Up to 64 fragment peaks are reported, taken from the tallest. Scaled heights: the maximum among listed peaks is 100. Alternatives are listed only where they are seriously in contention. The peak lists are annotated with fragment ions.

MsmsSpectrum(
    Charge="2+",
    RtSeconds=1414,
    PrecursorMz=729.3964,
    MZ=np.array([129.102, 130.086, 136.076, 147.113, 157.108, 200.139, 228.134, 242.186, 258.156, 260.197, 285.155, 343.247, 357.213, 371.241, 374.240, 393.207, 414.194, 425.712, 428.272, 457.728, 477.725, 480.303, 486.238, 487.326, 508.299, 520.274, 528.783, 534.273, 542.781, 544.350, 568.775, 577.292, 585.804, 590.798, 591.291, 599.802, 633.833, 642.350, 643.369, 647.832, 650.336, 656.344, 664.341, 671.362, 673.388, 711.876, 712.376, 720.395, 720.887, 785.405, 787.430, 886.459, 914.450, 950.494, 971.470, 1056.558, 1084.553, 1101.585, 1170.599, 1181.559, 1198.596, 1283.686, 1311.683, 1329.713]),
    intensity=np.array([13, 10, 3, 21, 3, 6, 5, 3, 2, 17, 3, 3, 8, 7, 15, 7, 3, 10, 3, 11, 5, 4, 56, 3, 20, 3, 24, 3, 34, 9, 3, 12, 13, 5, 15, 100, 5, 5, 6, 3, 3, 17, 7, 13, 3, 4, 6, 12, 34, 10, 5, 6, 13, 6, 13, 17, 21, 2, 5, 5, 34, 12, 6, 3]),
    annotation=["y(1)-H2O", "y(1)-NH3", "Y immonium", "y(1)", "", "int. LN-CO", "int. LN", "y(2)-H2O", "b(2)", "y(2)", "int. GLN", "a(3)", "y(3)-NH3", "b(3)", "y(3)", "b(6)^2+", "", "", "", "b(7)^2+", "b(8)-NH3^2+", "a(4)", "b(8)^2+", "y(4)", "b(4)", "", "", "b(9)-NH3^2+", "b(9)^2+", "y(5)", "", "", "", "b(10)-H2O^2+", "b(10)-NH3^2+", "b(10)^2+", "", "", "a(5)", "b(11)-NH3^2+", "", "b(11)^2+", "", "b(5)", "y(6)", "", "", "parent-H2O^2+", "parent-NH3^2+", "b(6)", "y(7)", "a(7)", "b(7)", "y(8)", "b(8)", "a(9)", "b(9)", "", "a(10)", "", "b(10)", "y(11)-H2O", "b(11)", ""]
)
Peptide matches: {"RTLHYNEGLNIK": "secure, 99%"}
Modified residues: none
Elemental formula: C64H104N20O19
Calculated mass: 1456.7787 Da
Precursor mass error: -0.3 ppm
Share of listed intensity explained: 85%
Bond coverage: 10 of 11
Order not shown by the fragments: R1-T2

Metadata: Ions fragmented via HCD. Source: synthetic peptides.